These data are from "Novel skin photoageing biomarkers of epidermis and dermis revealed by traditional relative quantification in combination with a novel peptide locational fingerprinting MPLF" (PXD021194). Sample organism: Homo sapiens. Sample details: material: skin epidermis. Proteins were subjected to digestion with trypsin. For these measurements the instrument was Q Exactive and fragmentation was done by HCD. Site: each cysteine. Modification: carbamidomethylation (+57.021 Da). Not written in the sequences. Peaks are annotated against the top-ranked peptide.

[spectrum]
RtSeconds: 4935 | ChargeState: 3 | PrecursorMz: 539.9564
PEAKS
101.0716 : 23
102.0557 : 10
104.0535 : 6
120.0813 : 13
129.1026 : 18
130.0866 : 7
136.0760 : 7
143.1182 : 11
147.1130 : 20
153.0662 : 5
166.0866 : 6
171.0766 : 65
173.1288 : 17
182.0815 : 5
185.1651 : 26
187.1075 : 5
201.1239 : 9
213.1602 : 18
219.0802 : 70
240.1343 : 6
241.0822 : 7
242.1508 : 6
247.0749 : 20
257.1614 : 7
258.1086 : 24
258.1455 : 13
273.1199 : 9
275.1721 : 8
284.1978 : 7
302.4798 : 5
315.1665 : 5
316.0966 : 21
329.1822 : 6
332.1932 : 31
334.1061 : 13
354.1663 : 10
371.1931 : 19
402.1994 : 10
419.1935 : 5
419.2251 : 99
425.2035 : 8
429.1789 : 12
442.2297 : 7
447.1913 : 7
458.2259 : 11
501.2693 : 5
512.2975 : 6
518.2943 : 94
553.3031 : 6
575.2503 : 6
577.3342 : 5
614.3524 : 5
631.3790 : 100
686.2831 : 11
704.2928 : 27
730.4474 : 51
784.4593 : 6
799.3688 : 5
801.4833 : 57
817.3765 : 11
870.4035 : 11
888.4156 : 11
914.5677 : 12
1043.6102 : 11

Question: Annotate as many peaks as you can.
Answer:
147.1130	y1 +K
275.1721	y2 +Q
332.1932	y3 +G
419.2251	y4 +S
518.2943	y5 +V
631.3790	y6 +L
730.4474	y7 +V
801.4833	y8 +A
914.5677	y9 +L
1043.6102	y10 +E
247.0749	b2 +DM
334.1061	b3 +S
447.1913	b4 +I
575.2503	b5 +Q
704.2928	b6 +E
817.3765	b7 +L
888.4156	b8 +A
129.1026	y1-H2O
130.0866	y1-NH3
257.1614	y2-H2O
258.1455	y2-NH3
315.1665	y3-NH3
402.1994	y4-NH3
501.2693	y5-NH3
614.3524	y6-NH3
784.4593	y8-NH3
577.3342	y11-H2O++
316.0966	b3-H2O
429.1789	b4-H2O
686.2831	b6-H2O
799.3688	b7-H2O
870.4035	b8-H2O
219.0802	a2
419.1935	a4
173.1288	internal-SI-CO
185.1651	internal-VL-CO
187.1075	internal-VS
201.1239	internal-SI
213.1602	internal-VL
242.1508	internal-IQ
258.1086	internal-QE
273.1199	internal-SGQ
284.1978	internal-LAV
329.1822	internal-SIQ
371.1931	internal-IQE
442.2297	internal-QELA
458.2259	internal-SIQE
101.0716	immonium Q
102.0557	immonium E
104.0535	immonium M

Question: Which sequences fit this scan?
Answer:
#1 DMSIQELAVLVSGQK	99%

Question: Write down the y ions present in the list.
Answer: y1, y2, y3, y4, y5, y6, y7, y8, y9 and y10.

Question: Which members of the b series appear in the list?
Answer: b2, b3, b4, b5, b6, b7 and b8.